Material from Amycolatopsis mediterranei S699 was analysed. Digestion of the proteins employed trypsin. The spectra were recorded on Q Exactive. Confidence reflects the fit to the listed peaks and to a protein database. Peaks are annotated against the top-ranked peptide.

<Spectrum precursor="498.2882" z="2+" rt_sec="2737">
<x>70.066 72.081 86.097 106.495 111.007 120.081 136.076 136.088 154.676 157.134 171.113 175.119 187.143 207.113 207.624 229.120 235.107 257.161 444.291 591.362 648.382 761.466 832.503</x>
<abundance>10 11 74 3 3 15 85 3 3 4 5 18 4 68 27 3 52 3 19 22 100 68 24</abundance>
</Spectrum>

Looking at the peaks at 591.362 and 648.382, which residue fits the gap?
A gap of 57.020 fits glycine (G), residue mass 57.021.

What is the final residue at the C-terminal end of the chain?
Arginine, written R.

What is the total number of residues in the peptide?
9 residues.

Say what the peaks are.
72.081 [Imm-V], 86.097 [Imm-L/I], 120.081 [Imm-F], 136.076 [Imm-Y], 171.113 [IG internal], 175.119 [y1], 207.113 [a2], 235.107 [b2], 257.161 [y2-NH3], 444.291 [y4], 591.362 [y5], 648.382 [y6], 761.466 [y7], 832.503 [y8]

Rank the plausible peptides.
YAIGFGIVR
Chance of being right: 99%

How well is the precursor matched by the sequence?
Theoretical m/z 498.2873; mass error +1.9 ppm.

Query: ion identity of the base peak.
m/z 648.382 = y6; the last 6 residues (GFGIVR), charge 1+.